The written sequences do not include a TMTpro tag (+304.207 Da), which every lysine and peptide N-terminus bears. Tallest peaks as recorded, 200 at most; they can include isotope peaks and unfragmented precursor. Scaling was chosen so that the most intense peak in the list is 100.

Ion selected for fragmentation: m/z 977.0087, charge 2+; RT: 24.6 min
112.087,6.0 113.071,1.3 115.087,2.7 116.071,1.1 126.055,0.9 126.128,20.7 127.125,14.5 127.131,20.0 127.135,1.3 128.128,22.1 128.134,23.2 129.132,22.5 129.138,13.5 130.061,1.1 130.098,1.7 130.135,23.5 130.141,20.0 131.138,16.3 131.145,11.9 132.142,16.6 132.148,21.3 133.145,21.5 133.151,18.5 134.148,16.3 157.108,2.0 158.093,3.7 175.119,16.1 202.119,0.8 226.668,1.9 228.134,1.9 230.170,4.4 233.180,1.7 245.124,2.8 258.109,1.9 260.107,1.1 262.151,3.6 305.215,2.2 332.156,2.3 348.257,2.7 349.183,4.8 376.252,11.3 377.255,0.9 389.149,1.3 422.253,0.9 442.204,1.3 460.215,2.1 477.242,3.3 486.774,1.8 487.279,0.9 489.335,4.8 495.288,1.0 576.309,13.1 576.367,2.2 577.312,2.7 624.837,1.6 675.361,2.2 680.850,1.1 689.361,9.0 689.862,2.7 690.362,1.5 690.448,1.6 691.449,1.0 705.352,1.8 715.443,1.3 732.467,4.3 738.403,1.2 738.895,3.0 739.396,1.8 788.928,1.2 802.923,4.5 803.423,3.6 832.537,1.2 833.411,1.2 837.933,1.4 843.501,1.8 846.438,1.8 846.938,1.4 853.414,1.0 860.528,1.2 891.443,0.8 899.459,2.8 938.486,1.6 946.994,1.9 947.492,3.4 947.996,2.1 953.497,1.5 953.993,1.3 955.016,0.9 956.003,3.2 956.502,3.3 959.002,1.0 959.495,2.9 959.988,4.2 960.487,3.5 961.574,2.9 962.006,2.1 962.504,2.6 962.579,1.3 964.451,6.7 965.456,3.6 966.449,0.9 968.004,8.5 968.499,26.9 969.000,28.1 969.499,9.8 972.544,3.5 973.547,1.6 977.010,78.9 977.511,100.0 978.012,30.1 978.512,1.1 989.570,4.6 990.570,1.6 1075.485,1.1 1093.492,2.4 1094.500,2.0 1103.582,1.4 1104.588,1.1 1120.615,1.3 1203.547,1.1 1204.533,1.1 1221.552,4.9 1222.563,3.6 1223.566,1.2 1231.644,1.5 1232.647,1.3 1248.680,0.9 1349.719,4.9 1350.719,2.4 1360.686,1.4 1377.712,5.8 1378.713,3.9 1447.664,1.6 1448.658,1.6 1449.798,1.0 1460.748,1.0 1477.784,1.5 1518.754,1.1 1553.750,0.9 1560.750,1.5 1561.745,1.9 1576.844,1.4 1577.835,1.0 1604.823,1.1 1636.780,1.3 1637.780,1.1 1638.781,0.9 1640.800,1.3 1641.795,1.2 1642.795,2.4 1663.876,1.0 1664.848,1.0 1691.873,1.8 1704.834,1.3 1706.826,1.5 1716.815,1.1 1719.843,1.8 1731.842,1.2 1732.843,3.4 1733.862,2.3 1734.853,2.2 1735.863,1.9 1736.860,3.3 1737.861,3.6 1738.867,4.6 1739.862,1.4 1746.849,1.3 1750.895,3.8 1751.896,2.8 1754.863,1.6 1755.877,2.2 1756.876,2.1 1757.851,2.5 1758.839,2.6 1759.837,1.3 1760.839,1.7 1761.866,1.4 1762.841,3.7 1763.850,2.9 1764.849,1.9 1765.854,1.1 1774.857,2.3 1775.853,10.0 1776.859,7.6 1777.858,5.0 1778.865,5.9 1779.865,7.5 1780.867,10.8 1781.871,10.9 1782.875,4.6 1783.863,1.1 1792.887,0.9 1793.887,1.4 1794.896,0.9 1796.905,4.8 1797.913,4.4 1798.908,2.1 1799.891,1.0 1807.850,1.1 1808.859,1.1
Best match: ALSRQEMQEVQSSR
How sure: 99%
Alternative assignments: none in contention
Theoretical neutral mass: 1952.0070 Da | Bonds covered: 13 of 13 | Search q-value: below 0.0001 | Protein match: Heterogeneous nuclear ribonucleoproteins A2/B1 (HNRNPA2B1, P22626) | Taxon: Homo sapiens | Order not shown by the fragments: none
Ions assigned: y1 (175.12), y2 (262.15), y3 (349.18), y4 (477.24), y5 (576.31), y6 (705.35), y7 (833.41), y8 (964.45), y9 (1093.49), y10 (1221.55), b1 (376.25), b2 (489.34), b3 (576.37), b4 (732.47), b5 (860.53), b6 (989.57), b7 (1120.62), b8 (1248.68), b8(2+) (624.84), b9 (1377.71), b9(2+) (689.36), b10(2+) (738.90), b11(2+) (802.92), b12 (1691.87), b12(2+) (846.44), y1-H2O (157.11), y1-NH3 (158.09), y2-NH3 (245.12), y3-NH3 (332.16), y4-NH3 (460.22), y9-H2O (1075.49), y10-H2O (1203.55), y10-NH3 (1204.53), y12-NH3 (1447.66), y13-NH3 (1560.75), b4-NH3 (715.44), b5-NH3 (843.50), b6-NH3 (972.54), b7-NH3 (1103.58), b8-NH3 (1231.64), b9-NH3 (1360.69), b9-NH3(2+) (680.85), b12-NH3(2+) (837.93), b13-NH3 (1761.87), a1 (348.26), a5 (832.54), a6 (961.57), a9 (1349.72), a12 (1663.88), precursor-H2O(2+) (968.00), precursor-NH3(2+) (968.50), precursor(2+) (977.01), int VQ (228.13), int QE (258.11), int MQ (260.11), int QEM (389.15), imm(R-NH3) (112.09), tag ion (305.22), reporter ion (126.13), reporter ion (127.13), reporter ion (127.13), reporter ion (127.14), reporter ion (128.13), reporter ion (128.13), reporter ion (129.13), reporter ion (129.14), reporter ion (130.14), reporter ion (130.14), reporter ion (131.14), reporter ion (131.15), reporter ion (132.14), reporter ion (132.15), reporter ion (133.15), reporter ion (133.15), reporter ion (134.15), b1+i (377.26), y5+i (577.31), b9(2+)+i (689.86), b9(2+)+2i (690.36), b10(2+)+i (739.40), b11(2+)+i (803.42), b12(2+)+i (846.94), a6+i (962.58), y8+i (965.46), precursor-NH3(2+)+i (969.00), precursor-NH3(2+)+2i (969.50), b6-NH3+i (973.55), precursor(2+)+i (977.51), precursor(2+)+2i (978.01), precursor(2+)+3i (978.51), b6+i (990.57), y9+i (1094.50), b7-NH3+i (1104.59), y10+i (1222.56), y10+2i (1223.57), b8-NH3+i (1232.65), a9+i (1350.72), b9+i (1378.71), y12-NH3+i (1448.66), y13-NH3+i (1561.75)

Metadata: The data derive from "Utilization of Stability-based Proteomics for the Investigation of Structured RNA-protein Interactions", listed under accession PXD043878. The sample derives from Homo sapiens. Sample details: strain: LNCaP; material: nuclear lysate. Digest: trypsin. The measurements used Orbitrap Exploris 480 as the mass spectrometer and HCD for fragmentation.